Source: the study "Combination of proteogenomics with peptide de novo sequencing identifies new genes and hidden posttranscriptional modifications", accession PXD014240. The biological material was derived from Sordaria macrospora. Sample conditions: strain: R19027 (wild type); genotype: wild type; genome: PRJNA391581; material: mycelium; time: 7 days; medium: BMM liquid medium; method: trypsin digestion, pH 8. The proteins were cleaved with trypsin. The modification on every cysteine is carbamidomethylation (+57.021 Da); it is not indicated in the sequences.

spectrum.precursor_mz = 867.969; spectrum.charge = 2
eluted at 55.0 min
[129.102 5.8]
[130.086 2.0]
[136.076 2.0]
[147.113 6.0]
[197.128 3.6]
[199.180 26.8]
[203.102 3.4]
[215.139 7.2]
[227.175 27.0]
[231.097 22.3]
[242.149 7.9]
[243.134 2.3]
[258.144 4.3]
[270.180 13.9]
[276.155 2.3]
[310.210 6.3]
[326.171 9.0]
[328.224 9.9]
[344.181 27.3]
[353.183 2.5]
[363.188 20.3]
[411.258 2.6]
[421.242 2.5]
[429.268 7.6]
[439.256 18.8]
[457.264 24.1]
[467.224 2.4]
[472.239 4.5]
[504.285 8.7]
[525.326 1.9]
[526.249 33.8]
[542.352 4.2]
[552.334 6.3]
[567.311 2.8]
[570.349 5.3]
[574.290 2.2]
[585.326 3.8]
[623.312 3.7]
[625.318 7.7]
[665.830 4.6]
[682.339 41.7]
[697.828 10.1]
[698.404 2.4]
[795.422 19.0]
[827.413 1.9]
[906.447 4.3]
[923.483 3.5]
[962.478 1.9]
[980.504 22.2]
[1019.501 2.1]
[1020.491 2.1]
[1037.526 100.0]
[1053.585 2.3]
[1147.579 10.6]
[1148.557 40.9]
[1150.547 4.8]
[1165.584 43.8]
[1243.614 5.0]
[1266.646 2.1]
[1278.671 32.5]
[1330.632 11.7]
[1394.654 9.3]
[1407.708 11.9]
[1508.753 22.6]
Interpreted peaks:
  147.113 y(1)
  276.155 y(2)
  363.188 y(3)
  526.249 y(4)
  625.318 y(5)
  682.339 y(6)
  795.422 y(7)
  923.483 y(8)
  980.504 y(9)
  1037.526 y(10)
  1165.584 y(11)
  1278.671 y(12)
  1407.708 y(13)
  1508.753 y(14)
  227.175 b(2)
  328.224 b(3)
  457.264 b(4)
  570.349 b(5)
  698.404 b(6)
  1053.585 b(10)
  129.102 y(1)-H2O
  130.086 y(1)-NH3
  258.144 y(2)-H2O
  906.447 y(8)-NH3
  1020.491 y(10)-NH3
  1147.579 y(11)-H2O
  1148.557 y(11)-NH3
  574.290 y(11)-H2O++
  310.210 b(3)-H2O
  439.256 b(4)-H2O
  552.334 b(5)-H2O
  199.180 a(2)
  429.268 a(4)
  542.352 a(5)
  197.128 LT-H2O internal
  203.102 TE-CO internal
  215.139 LT internal
  231.097 TE internal
  242.149 LQ internal
  243.134 EL internal
  270.180 IGV internal
  326.171 LTE-H2O internal
  344.181 LTE internal
  472.239 TELQ internal
  136.076 imm. Y
What it could be:
  ILTELQGGQIGVYSEK: 0.99
Intensity explained: 89%; Cleavages seen: 14 of 15; Source protein: Histidine kinase group protein (SMACR_00215, A0A8S9A4P1); Organism: Sordaria macrospora; Residues the ladder does not order: none